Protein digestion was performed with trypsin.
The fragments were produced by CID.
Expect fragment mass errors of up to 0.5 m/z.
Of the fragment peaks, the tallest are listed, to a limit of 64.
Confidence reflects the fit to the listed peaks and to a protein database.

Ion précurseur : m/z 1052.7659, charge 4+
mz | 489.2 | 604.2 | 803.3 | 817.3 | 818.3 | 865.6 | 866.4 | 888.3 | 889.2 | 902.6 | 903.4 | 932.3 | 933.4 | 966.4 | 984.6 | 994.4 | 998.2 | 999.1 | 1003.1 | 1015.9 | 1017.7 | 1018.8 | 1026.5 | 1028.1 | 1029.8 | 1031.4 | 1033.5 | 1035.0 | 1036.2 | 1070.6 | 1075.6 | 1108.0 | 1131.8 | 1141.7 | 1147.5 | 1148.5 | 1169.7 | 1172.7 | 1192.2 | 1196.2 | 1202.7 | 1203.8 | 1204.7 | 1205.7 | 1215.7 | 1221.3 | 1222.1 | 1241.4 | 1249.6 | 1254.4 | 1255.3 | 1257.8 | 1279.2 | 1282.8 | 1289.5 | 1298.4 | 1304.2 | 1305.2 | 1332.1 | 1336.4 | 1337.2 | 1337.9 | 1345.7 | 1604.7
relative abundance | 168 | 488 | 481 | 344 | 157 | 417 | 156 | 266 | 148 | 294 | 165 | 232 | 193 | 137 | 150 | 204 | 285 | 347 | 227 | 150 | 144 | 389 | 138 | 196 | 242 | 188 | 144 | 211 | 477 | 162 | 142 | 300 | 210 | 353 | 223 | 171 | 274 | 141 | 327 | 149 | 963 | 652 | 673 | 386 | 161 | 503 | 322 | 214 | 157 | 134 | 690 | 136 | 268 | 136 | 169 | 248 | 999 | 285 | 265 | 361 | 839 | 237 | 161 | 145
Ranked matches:
#1 SIVFTSDYAAVSAEPISNPHHYQPYGDIFIANVDGSGIR | 90%
Mods: none; Molecular formula: C190H279N49O60; Precursor error: +1.4 ppm; Cleavages seen: 9 of 38; Order not shown by the fragments: S1-T5, D7-V11, A13-I16, S17-I30, N32-V33, G35-R39
Explained peaks: {"y5": 489.2, "y6": 604.2, "y8": 817.3, "y8+i": 818.3, "y9": 888.3, "y9+i": 889.2, "b9 or y10-17": 984.6, "y28^3": 1018.8, "b20-18^2": 1035.0, "b30^3": 1108.0, "y21-18^2 or b32^3": 1169.7, "y33^3": 1192.2, "b33^3": 1202.7, "y34^3": 1221.3, "b12": 1241.4, "y23^2": 1279.2}